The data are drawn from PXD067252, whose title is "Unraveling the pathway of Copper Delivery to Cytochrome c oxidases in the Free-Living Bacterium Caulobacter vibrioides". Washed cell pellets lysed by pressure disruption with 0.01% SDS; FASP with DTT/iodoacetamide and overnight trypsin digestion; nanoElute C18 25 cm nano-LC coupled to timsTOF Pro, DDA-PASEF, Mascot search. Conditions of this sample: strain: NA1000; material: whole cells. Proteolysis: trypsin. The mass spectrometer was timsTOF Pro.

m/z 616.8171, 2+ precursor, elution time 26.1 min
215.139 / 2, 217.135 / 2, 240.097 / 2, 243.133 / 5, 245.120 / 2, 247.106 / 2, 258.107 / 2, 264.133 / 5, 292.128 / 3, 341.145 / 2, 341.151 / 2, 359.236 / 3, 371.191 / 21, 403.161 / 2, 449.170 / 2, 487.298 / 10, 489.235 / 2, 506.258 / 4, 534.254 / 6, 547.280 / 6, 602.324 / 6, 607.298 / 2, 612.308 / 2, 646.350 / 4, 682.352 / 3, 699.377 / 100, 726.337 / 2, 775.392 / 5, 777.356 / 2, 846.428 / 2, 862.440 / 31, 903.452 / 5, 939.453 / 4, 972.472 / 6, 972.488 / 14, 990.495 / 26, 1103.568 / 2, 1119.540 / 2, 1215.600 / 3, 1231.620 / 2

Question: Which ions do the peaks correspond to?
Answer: 359.236 -> y3, 487.298 -> y4, 602.324 -> y5, 699.377 -> y6, 862.440 -> y7, 990.495 -> y8, 1119.540 -> y9, 243.133 -> b2, 371.191 -> b3, 534.254 -> b4, 682.352 -> y6-NH3, 972.488 -> y8-H2O, 215.139 -> a2, 506.258 -> a4, 240.097 -> internal-EQ-H2O, 258.107 -> internal-EQ, 264.133 -> internal-QY-CO, 292.128 -> internal-QY, 341.145 -> internal-PDQ

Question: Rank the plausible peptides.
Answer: LEQYPDQLAR
Assignment confidence: very strong, 99%
Alternative assignments: nothing close
Likely also present: MLSGAEVTEAAR (2+), giving 547.280 -> y5, 646.350 -> y6, 775.392 -> y7, 846.428 -> y8, 903.452 -> y9, 1103.568 -> y11